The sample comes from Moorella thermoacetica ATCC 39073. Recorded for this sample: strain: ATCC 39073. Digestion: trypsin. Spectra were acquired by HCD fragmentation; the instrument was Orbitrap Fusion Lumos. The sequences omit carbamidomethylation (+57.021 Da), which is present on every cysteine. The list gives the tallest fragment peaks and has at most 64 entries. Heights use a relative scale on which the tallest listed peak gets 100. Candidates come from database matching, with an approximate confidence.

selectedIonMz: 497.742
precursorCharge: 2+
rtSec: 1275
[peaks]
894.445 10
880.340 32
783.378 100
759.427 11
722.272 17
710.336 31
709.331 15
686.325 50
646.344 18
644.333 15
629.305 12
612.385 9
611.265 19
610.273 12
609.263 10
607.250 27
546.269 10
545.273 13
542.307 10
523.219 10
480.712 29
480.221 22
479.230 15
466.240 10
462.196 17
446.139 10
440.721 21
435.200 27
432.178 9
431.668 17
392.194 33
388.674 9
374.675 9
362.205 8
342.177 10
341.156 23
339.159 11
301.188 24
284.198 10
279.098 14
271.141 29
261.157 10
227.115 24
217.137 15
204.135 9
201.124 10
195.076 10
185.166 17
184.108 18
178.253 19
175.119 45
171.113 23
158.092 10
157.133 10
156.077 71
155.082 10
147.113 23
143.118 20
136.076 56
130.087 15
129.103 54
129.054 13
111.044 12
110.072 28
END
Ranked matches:
  NPPGYYAGR	confident
Modified residues: none
Molecular formula: C45H63N13O13
Monoisotopic mass: 993.4668 Da
Bond coverage: 6 of 8
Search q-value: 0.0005
Precursor neutral mass: 993.469 Da
Order taken from the database: Y6-G8
Fragment annotation: 136.076 [immonium Y] | 158.092 [y1-NH3] | 175.119 [y1] | 184.108 [a2] | 195.076 [b2-NH3] | 392.194 [y7++] | 440.721 [y8++] | 466.240 [y4] | 609.263 [PGYYAG internal] | 629.305 [y5] | 686.325 [y6] | 783.378 [y7]